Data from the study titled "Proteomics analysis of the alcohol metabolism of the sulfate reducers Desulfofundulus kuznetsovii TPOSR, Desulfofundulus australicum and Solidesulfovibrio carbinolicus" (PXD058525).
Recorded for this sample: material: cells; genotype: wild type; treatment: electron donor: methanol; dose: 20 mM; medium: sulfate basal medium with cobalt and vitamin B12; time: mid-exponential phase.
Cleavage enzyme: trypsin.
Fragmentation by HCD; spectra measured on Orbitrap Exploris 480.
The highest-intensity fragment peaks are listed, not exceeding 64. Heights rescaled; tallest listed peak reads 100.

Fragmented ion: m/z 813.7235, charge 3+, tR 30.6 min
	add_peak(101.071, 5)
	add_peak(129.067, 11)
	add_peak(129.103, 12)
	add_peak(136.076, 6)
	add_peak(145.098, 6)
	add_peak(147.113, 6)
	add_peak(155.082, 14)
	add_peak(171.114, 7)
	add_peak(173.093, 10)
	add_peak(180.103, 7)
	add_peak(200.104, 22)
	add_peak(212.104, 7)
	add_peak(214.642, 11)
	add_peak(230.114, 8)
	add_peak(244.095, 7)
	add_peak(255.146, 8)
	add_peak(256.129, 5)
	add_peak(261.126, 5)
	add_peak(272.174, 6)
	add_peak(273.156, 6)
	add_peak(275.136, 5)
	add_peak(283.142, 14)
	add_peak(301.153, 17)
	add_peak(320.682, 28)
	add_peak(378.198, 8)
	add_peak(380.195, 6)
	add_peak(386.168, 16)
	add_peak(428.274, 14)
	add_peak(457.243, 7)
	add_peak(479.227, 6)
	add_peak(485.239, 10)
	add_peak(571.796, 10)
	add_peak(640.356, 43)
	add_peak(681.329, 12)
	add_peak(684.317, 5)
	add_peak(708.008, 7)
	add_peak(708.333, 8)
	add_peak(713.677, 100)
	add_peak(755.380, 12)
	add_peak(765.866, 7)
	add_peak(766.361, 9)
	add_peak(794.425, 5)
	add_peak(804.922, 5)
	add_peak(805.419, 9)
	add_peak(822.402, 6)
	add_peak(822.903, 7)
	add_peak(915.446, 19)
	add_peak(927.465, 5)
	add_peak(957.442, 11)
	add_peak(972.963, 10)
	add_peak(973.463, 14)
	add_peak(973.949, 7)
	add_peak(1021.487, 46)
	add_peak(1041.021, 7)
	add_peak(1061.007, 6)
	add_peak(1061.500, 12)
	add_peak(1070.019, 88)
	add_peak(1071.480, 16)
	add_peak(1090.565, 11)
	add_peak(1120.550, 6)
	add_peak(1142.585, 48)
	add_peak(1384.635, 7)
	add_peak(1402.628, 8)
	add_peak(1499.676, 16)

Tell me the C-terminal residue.
Arginine [R].

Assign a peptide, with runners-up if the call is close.
AGATPPDWLYVHNFDDPDRPR
Probability: 99%

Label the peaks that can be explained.
101.071 -> a2 | 129.067 -> b2 | 136.076 -> imm(Y) | 145.098 -> internal AT-CO | 155.082 -> internal AT-H2O | 173.093 -> internal AT | 200.104 -> b3 | 212.104 -> internal GAT-H2O | 214.642 -> y3^2+ | 230.114 -> internal GAT | 255.146 -> y2-NH3 | 272.174 -> y2 | 273.156 -> a4 | 283.142 -> b4-H2O | 301.153 -> b4 | 320.682 -> y5^2+ | 378.198 -> y6^2+ | 380.195 -> b5-H2O | 428.274 -> y3 | 640.356 -> y5 | 755.380 -> y6 | 765.866 -> y12^2+ | 822.402 -> y13^2+ | 822.903 -> y13^2+ iso1 | 915.446 -> y14^2+ | 972.963 -> y15^2+ | 973.463 -> y15^2+ iso1 | 1021.487 -> y16^2+ | 1061.007 -> y17-H2O^2+ | 1061.500 -> y17-NH3^2+ | 1070.019 -> y17^2+ | 1120.550 -> y18^2+